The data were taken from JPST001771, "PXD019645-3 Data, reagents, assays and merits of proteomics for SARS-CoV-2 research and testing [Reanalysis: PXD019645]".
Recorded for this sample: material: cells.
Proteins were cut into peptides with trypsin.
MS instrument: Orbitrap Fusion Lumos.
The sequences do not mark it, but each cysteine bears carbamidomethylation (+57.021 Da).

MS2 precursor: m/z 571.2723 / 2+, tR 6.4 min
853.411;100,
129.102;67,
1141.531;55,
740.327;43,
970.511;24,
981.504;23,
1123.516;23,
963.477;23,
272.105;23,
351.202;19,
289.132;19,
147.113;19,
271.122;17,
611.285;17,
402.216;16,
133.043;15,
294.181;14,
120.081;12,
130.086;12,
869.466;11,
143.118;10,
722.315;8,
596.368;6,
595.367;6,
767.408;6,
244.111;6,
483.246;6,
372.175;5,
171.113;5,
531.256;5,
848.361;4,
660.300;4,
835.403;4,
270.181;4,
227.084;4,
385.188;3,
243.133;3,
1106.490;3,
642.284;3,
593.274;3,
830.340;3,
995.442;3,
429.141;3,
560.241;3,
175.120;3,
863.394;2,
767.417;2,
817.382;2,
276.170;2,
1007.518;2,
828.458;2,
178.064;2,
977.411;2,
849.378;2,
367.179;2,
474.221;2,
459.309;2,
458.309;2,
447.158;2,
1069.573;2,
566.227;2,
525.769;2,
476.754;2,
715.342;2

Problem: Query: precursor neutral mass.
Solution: The expression (m/z − 1.00728) × 2 evaluates to 1140.530 Da.

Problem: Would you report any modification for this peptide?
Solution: No, none.

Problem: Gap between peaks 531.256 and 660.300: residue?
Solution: Between the peaks lies a gap of 129.044, matching glutamate (E), for which the residue mass is 129.043.

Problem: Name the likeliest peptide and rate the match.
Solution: CKLEEMGFK - 0.99

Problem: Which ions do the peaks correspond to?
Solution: 120.081 = imm. F, 129.102 = y(1)-H2O+, 130.086 = y(1)-NH3+, 133.043 = a(1)+, 147.113 = y(1)+, 243.133 = int LE, 271.122 = b(2)-H2O+, 272.105 = b(2)-NH3+, 276.170 = y(2)-H2O+, 289.132 = b(2)+, 294.181 = y(2)+, 351.202 = y(3)+, 372.175 = int LEE, 385.188 = b(3)-NH3+, 402.216 = b(3)+, 531.256 = b(4)+, 593.274 = y(5)-H2O+, 611.285 = y(5)+, 642.284 = b(5)-H2O+, 660.300 = b(5)+, 722.315 = y(6)-H2O+, 740.327 = y(6)+, 835.403 = y(7)-H2O+, 848.361 = b(7)+, 853.411 = y(7)+, 977.411 = b(8)-H2O+, 981.504 = y(8)+, 1141.531 = prec+

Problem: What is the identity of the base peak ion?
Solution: The signal at m/z 853.411 corresponds to y(7)+, namely the last 7 residues (LEEMGFK), charge 1+.

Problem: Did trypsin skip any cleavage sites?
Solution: 1 altogether: after K2.